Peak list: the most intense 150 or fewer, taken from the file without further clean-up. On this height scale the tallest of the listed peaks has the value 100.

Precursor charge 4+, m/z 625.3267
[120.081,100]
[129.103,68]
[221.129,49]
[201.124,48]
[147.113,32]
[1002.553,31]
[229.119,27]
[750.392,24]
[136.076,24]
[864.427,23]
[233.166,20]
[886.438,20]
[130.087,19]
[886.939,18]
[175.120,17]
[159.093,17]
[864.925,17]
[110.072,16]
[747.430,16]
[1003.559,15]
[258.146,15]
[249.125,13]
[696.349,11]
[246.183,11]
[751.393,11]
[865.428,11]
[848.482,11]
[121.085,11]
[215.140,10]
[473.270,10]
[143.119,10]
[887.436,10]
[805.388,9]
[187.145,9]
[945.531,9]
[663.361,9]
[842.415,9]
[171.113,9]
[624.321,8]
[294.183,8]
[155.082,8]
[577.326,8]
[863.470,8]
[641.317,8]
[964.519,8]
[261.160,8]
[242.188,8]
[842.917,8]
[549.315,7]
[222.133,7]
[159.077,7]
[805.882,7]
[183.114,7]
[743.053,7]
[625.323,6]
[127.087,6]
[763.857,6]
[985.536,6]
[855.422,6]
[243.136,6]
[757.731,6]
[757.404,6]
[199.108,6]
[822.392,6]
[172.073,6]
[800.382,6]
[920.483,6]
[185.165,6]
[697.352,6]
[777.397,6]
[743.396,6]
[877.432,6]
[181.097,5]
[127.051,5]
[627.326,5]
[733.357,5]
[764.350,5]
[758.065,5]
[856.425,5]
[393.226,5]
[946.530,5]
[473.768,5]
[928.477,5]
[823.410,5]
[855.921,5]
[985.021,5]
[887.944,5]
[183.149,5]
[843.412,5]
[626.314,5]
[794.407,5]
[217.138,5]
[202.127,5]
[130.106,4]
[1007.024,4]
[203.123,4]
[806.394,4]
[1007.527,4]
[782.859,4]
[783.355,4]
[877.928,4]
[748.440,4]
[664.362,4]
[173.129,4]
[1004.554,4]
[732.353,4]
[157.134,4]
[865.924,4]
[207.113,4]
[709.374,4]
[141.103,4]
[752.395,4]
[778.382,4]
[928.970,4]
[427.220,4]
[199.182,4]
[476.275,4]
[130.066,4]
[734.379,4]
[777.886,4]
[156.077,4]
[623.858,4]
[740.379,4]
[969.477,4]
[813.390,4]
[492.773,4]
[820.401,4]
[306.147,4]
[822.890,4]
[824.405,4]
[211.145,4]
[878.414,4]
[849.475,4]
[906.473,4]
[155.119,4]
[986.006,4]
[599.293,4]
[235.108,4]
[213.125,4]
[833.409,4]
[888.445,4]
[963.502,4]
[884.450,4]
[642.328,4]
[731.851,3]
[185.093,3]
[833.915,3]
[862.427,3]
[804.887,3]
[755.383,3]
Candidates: unknown
Precursor neutral mass: 2497.278 Da

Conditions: Digest: trypsin. The technique used to fragment the peptides was HCD.